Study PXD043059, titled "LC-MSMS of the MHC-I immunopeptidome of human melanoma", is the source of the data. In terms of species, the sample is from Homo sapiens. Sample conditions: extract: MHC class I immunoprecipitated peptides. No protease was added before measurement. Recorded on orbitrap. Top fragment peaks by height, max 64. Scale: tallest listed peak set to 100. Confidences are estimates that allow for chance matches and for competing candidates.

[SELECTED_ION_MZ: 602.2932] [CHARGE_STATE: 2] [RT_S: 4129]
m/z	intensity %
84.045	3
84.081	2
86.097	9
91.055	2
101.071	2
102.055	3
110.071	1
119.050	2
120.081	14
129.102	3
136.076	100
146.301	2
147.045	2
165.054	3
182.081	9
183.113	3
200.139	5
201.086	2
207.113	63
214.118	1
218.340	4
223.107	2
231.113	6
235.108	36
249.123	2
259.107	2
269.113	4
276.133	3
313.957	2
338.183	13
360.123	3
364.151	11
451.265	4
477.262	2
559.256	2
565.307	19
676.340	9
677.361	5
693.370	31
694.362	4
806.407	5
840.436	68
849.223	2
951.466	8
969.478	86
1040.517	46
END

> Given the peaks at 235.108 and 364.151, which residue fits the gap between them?
The residue matching the gap of 129.043 is glutamate (E), residue mass 129.043.

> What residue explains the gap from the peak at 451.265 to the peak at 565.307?
Taking the difference yields 114.042, in agreement with asparagine (N), residue mass 114.043.

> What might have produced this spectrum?
YAEFQNIRY 99%

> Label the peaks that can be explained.
182.081: y1, 338.183: y2, 451.265: y3, 565.307: y4, 693.370: y5, 840.436: y6, 969.478: y7, 1040.517: y8, 235.108: b2, 364.151: b3, 676.340: y5-NH3, 951.466: y7-H2O, 207.113: a2, 201.086: int. AE, 276.133: int. FQ, 84.045: imm. E-H2O, 86.097: imm. L/I, 101.071: imm. Q, 102.055: imm. E, 120.081: imm. F, 136.076: imm. Y

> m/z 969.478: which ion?
The peak at m/z 969.478 is y7: the last 7 residues (EFQNIRY), charge 1+.

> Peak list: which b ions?
b2 and b3.